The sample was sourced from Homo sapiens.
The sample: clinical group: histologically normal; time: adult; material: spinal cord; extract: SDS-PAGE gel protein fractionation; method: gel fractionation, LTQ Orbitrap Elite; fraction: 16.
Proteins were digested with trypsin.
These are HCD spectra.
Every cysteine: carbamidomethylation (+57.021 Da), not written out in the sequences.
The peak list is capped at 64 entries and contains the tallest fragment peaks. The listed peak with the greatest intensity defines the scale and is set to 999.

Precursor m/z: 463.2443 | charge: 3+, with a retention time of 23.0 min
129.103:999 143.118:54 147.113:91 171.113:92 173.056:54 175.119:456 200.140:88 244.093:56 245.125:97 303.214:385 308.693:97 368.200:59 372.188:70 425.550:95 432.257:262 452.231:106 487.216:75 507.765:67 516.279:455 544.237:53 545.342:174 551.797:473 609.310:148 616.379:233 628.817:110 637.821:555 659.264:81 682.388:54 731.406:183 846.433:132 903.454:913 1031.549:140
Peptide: IGN[+0.9840]AKGDDALEKR
Confidence: 99%
Alternatives: nothing close
Modifications: deamidation on N3
Mass error: +0.5 ppm
Bonds covered: 12 of 12
Protein: Phosphoserine aminotransferase (PSAT1, Q9Y617)
Position in protein: 307-319
Ions assigned:
  143.118 a2
  171.113 b2
  173.056 int. GN[+0.9840]
  175.119 y1
  200.140 int. AK
  244.093 int. GN[+0.9840]A
  303.214 y2
  308.693 y5++
  368.200 y10+++
  372.188 int. GN[+0.9840]AK
  425.550 y12+++
  432.257 y3
  452.231 y8++
  507.765 y9-NH3++
  516.279 y9++
  545.342 y4
  551.797 y10++
  609.310 y11++
  616.379 y5
  628.817 y12-H2O++
  637.821 y12++
  731.406 y6
  846.433 y7
  903.454 y8
  1031.549 y9